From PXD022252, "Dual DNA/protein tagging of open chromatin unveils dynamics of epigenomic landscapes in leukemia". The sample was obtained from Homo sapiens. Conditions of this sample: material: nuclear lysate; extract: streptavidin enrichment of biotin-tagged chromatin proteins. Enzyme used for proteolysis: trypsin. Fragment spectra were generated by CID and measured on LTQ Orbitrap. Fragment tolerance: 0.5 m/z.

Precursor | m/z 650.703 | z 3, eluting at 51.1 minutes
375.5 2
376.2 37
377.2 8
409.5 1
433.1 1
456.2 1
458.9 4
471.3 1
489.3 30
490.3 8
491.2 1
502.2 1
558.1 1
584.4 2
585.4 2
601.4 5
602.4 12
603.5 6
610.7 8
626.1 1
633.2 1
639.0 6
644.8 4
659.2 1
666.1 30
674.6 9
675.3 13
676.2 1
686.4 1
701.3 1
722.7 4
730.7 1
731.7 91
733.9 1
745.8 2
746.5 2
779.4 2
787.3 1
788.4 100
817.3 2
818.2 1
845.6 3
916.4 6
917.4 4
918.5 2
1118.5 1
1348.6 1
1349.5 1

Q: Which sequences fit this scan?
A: [+229.1629]-QQVTMVSDTEILK[+229.1629] (0.99)

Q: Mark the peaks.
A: [(376.2, "y1"), (377.2, "y1 M+1"), (458.9, "b6++"), (489.3, "y2"), (490.3, "y2 M+1"), (601.4, "b9-H2O++"), (602.4, "y3"), (603.5, "y3 M+1"), (610.7, "b9++"), (644.8, "precursor-H2O+++"), (666.1, "b10-H2O++"), (675.3, "b10++"), (686.4, "b4"), (731.7, "b11++"), (788.4, "b12++"), (916.4, "b6"), (917.4, "b6 M+1"), (1348.6, "b10"), (1349.5, "b10 M+1")]